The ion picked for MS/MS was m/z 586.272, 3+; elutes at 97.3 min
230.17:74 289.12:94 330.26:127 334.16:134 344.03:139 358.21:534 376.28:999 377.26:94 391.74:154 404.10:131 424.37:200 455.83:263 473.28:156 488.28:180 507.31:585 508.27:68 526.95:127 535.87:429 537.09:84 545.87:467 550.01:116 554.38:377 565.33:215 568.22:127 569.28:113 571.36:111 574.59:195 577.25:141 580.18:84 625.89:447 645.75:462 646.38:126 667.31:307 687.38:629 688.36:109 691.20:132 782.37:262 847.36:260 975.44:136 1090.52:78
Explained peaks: y1 +K[TMT6plex] (376.28), y2 +M (507.31), y3 +C[Carbamidomethyl] (667.31), y3++ (334.16), y4 +D (782.37), y4++ (391.74), y5++ +Q (455.83), y6++ +C[Carbamidomethyl] (535.87), b2 +[TMT6plex]-NE (473.28), b4 +DV (687.38), b5 +C[Carbamidomethyl] (847.36), b5++ (424.37), b6 +Q (975.44), b6++ (488.28), b7 +D (1090.52), b7++ (545.87), b8++ +C[Carbamidomethyl] (625.89), b9++ +M (691.20), y1-H2O (358.21), y6-H2O++ (526.95), y1 isotope (377.26), y2 isotope (508.27), b4 isotope (688.36)
ID: [TMT6plex]-NEDVC[Carbamidomethyl]QDC[Carbamidomethyl]MK[TMT6plex]
Estimated confidence: secure, 99%
Other candidates: none
Intensity explained: 71%
Bonds covered: 7 of 9
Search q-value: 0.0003
Cleavage: one end was not made by the enzyme

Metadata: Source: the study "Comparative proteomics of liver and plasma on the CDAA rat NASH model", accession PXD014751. Derived from Rattus norvegicus. Sample conditions: strain: Han Wistar (RjHan:WI); time: 12 weeks on diet; diet: CDAA and CSAA animals mixed in one TMT plex. Digestion of the proteins employed trypsin. Precursors were fragmented using CID; instrument: Orbitrap Fusion Lumos. Low-resolution MS/MS; allow 0.5 m/z on fragment masses.